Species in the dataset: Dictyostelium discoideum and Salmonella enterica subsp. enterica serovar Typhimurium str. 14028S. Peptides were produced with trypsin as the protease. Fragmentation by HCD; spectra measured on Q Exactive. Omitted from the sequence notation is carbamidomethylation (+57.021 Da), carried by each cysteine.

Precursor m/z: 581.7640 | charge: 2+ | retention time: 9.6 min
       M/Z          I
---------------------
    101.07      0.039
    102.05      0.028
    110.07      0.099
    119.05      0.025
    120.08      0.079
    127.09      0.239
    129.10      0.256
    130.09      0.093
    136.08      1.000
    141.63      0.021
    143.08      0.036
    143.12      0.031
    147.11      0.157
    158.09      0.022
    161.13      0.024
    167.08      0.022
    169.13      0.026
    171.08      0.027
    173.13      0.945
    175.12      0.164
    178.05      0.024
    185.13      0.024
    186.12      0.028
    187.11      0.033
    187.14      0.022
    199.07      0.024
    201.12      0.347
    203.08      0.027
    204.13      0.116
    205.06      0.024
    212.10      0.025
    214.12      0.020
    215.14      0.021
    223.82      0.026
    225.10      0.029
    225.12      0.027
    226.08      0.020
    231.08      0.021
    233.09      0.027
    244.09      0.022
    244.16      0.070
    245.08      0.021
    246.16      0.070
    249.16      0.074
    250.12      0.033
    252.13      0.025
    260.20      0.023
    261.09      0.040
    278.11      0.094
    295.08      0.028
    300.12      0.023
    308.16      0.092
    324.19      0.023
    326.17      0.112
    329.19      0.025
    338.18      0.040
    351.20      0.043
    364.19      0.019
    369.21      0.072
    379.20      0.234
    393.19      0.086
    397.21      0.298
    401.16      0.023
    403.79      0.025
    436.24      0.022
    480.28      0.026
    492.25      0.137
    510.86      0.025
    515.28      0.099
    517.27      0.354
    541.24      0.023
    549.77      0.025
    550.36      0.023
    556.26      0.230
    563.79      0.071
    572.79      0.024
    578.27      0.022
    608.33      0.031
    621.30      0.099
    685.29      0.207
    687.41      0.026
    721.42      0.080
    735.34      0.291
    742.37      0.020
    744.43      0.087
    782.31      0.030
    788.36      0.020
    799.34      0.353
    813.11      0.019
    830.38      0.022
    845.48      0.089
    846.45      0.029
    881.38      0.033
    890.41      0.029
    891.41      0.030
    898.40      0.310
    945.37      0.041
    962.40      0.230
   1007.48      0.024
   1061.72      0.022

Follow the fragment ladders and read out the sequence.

Precursor neutral mass is 1161.513 Da (m/z 581.7640, charge state 2+).

y series, read from the C-terminus, beginning at water plus a proton (19.018):
y1 175.12: +156.10 = R
y2 246.16: +71.04 = A
y3 393.19: +147.03 = M(+15.99)
y4 556.26: +163.07 = Y
y5 685.29: +129.03 = E
y6 799.34: +114.05 = N
y7 962.40: +163.06 = Y
From the last y ion up to MH+: 200.12 = a gap consistent with L/I + S, or T + V

We read the b series from the N-terminus, starting from a proton (1.007):
b2 201.12: +200.11 = a gap consistent with L/I + S, or T + V
b3 364.19: +163.07 = Y

From these steps alone: [gap 200.11]YNEYM(ox)AR.

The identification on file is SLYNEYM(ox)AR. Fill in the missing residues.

200.11 = SL (calculated 200.116)
Total: 1161.512 Da calculated, 1161.513 Da from the precursor.

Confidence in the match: very strong, 99%
Peak labels: 102.05 immonium E, 136.08 immonium Y, 158.09 y1-NH3, 173.13 a2, 175.12 y1, 201.12 b2, 244.09 int NE, 246.16 y2, 250.12 int YN-CO, 278.11 int YN, 329.19 y3-CH4SO, 364.19 b3, 393.19 y3, 492.25 y4-CH4SO, 556.26 y4, 621.30 y5-CH4SO, 685.29 y5, 735.34 y6-CH4SO, 782.31 y6-NH3, 799.34 y6, 898.40 y7-CH4SO, 945.37 y7-NH3, 962.40 y7